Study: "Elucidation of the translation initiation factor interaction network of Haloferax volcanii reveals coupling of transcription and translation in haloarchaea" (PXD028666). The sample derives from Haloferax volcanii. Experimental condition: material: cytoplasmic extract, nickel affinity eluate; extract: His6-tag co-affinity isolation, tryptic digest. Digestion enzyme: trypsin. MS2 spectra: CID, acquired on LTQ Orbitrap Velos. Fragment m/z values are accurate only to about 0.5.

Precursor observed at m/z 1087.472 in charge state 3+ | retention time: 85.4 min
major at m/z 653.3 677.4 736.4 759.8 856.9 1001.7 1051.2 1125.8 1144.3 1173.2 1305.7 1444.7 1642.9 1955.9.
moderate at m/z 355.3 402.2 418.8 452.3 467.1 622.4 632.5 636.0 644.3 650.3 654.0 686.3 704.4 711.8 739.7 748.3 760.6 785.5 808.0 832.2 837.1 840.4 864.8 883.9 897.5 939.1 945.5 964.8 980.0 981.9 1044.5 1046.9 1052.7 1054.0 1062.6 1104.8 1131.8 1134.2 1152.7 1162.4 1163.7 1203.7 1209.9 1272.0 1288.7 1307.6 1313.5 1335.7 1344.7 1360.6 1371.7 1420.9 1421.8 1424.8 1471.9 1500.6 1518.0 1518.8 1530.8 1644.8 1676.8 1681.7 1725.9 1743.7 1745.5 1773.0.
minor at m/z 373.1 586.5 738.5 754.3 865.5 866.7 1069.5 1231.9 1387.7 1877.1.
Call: [Acetyl]-SNEPTDTEPTHDEFTPDPDEVEYPSTLR
Posterior probability: 90%
Runners-up: none in contention
Monoisotopic mass: 3259.3953 Da | Share of listed intensity explained: 32% | Bond coverage: 12 of 27 | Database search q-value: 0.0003 | Observed mass: 3259.394 Da | Order not fixed by the main ion series: S1-E3, P4-D6, T7-E8, P9-E13, P18-E20, P24-R28
Peaks accounted for: 355.3 b3-H2O; 373.1 b3; 452.3 b4-H2O; 686.3 b6; 736.4 y6; 759.8 y13++; 865.5 y7; 883.9 y15++; 964.8 y8; 1173.2 y20++; 1305.7 y11; 1335.7 b23-H2O++; 1344.7 b23++; 1420.9 y12; 1421.8 y12 M+1; 1444.7 y25++; 1518.0 y13; 1518.8 y13 M+1; 1642.9 b14; 1743.7 b15; 1955.9 b17